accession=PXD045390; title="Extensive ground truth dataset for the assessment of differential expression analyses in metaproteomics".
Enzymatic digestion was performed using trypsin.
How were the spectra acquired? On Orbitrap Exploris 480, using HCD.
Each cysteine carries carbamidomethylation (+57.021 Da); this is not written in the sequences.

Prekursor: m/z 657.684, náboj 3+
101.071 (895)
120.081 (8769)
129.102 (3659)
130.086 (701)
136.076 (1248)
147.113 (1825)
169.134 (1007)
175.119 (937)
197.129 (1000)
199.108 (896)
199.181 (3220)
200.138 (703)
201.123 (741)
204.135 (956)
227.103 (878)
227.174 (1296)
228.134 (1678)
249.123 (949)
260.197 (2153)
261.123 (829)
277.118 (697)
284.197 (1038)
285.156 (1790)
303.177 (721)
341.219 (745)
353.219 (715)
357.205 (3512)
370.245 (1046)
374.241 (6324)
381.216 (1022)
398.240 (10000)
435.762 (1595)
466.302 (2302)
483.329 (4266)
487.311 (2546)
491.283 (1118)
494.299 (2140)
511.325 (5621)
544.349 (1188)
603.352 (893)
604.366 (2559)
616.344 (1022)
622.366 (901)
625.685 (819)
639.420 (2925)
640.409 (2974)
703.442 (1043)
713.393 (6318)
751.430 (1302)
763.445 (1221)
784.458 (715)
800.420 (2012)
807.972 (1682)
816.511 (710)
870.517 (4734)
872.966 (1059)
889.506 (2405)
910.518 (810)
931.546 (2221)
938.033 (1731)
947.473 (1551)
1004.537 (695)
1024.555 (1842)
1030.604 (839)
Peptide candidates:
#1 IGAVHSVVFGGFSPEALAGR, 90%
Mods: none
Chemical formula: C90H139N25O25
Calculated monoisotopic mass: 1970.0374 Da
Matched intensity: 20%
Bond coverage: 9 of 19
Measured neutral mass: 1970.030 Da
Residues whose order the peaks leave open: I1-V4, H5-V8, E15-L17, A18-G19
Interpreted peaks: 175.119 is y1, 303.177 is y3, 616.344 is y6, 713.393 is y7, 800.420 is y8, 341.219 is b4, 763.445 is b8, 910.518 is b9, 1024.555 is b11, 228.134 is int GAV, 120.081 is imm(F)